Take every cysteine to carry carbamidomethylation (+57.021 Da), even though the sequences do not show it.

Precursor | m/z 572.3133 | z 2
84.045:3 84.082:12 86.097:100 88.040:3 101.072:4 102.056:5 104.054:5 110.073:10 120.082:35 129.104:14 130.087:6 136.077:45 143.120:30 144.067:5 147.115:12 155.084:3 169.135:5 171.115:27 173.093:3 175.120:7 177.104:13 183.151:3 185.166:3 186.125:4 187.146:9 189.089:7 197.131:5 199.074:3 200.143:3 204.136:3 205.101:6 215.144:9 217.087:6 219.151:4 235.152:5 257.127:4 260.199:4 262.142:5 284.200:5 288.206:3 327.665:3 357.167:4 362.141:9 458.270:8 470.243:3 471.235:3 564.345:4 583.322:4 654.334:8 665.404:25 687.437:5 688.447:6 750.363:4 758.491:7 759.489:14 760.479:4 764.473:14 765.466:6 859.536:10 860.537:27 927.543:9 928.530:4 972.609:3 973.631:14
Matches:
  DTYVTYLIR	0.95
Modifications: none
Molecular formula: C53H82N12O16
Error: +13.0 ppm
Explained intensity: 36%
Cleavages seen: 5 of 8
Source protein: Receptor-type tyrosine-protein phosphatase eta (PTPRJ, Q12913)
Residues: 880-888
Observed mass: 1142.612 Da
Specificity: one end was not made by the enzyme
Stretches of unproven order: D1-T2, T5-L7
Labelled peaks:
y1 175.120
y2 288.206
y5 665.404
y6 764.473
y7 927.543
b2 217.087
b2-H2O 199.074
b3-H2O 362.141
a1 88.040
a2 189.089
imm(L/I) 86.097
imm(Y) 136.077

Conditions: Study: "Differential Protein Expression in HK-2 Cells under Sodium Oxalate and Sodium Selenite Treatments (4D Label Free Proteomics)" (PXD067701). Species of origin: Homo sapiens. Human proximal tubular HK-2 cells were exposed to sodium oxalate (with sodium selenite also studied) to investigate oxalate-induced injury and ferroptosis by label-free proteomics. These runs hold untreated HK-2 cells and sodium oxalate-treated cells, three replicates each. Conditions of this sample: strain: HK-2; material: cells. Digestion of the proteins employed trypsin. Acquisition details: instrument Q Exactive, fragmentation HCD.